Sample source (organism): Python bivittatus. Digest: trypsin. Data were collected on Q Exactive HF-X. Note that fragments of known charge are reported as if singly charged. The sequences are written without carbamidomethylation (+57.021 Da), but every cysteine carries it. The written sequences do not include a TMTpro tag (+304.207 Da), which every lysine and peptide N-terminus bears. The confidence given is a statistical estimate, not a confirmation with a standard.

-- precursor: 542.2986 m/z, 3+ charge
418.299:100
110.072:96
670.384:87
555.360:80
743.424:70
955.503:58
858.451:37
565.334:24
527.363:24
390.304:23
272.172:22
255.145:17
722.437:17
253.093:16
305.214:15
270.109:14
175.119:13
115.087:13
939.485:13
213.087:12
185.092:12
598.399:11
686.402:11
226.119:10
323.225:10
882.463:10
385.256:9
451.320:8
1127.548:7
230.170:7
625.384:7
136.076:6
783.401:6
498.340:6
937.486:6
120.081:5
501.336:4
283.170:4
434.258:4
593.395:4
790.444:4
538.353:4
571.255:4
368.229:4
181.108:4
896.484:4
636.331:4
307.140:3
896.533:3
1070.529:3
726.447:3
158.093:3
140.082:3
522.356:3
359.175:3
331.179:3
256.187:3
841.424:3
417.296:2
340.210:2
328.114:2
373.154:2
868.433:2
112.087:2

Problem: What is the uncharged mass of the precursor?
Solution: It is 1623.874 Da, since (m/z − 1.00728) × 3 gives that value.

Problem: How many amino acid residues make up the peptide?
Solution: Residue count: 12.

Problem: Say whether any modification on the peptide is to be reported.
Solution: No.

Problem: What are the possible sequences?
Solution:
1. LHDPDGMGIIPR	0.99

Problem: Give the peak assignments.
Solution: 418.30 [b1], 110.07 [immonium H], 670.38 [b3], 555.36 [b2], 743.42 [y7], 955.50 [y9], 858.45 [y8], 527.36 [a2], 390.30 [a1], 272.17 [y2], 255.15 [y2-17], 253.09 [internal HD], 305.21 [intact tag], 270.11 [internal PDG], 175.12 [y1], 939.49 [b6], 213.09 [internal DP], 185.09 [internal DP-28], 686.40 [y6], 882.46 [b5], 385.26 [y3], 1127.55 [b8], 498.34 [y4], 937.49 [y9-18], 571.26 [internal PDGMGI], 368.23 [y3-17], 1070.53 [b7], 158.09 [y1-17], 359.18 [internal GMGI], 841.42 [y8-17], 328.11 [internal DPD], 112.09 [immonium R-17]

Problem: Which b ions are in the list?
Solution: b1, b2, b3, b5, b6, b7 and b8.